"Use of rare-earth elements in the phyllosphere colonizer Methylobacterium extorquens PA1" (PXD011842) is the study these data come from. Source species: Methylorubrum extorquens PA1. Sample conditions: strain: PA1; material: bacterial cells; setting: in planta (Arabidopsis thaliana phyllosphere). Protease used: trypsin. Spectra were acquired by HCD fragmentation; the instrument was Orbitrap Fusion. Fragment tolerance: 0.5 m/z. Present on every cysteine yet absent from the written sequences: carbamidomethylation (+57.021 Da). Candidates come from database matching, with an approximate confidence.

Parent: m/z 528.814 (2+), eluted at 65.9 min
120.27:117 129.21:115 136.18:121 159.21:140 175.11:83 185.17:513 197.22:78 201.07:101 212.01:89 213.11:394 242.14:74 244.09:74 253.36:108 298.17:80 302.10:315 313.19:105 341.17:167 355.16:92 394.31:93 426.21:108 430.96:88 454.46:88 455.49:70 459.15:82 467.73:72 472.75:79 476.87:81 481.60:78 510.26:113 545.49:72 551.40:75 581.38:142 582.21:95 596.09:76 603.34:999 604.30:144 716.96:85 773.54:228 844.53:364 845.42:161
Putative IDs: {"VLAGLPFSPR": "99%"}
Mods: none | Molecular formula: C50H81N13O12 | Calculated monoisotopic mass: 1055.6128 Da | Matched intensity: 61% | Bonds covered: 6 of 9 | Order taken from the database: V1-L2, F7-P9
Peaks accounted for: 175.11 is y1 +R, 603.34 is y5, 302.10 is y5^2, 773.54 is y7 +GL, 844.53 is y8 +A, 213.11 is b2 +VL, 341.17 is b4 +AG, 454.46 is b5 +L, 551.40 is b6 +P, 185.17 is a2, 313.19 is a4, 120.27 is imm. F, 604.30 is y5 M+1, 845.42 is y8 M+1